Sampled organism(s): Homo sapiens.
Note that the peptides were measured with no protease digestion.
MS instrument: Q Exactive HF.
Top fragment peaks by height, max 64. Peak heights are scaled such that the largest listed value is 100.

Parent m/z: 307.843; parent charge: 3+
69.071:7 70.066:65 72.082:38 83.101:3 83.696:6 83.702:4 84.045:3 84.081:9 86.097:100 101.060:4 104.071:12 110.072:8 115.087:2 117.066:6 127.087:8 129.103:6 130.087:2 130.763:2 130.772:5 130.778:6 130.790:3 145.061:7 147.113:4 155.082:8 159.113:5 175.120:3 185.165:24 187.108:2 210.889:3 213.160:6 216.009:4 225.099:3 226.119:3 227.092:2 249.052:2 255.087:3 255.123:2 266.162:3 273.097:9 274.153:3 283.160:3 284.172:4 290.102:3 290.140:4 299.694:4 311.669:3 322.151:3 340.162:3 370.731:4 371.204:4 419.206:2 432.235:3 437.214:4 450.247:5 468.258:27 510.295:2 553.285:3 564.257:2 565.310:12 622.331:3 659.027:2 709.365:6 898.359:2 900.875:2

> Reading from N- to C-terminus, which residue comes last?
The residue is lysine (K).

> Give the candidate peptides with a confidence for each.
* IVSGPPSHK | 99%

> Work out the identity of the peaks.
70.066 -> imm(P) | 72.082 -> imm(V) | 84.081 -> imm(K-17) | 86.097 -> imm(L/I) | 110.072 -> imm(H) | 117.066 -> int SG-28 | 127.087 -> int GP-28 | 129.103 -> y1-18 | 130.087 -> y1-17 | 145.061 -> int SG | 147.113 -> y1 | 155.082 -> int GP | 159.113 -> int VS-28 | 185.165 -> a2 | 187.108 -> int VS | 213.160 -> b2 | 225.099 -> int SH | 226.119 -> y4-17(2+) | 266.162 -> y2-18 | 274.153 -> y5-18(2+) | 283.160 -> y5(2+) | 284.172 -> y2 | 311.669 -> y6(2+) | 322.151 -> int PSH | 371.204 -> y3 | 419.206 -> int PPSH | 450.247 -> y4-18 | 468.258 -> y4 | 565.310 -> y5 | 622.331 -> y6 | 709.365 -> y7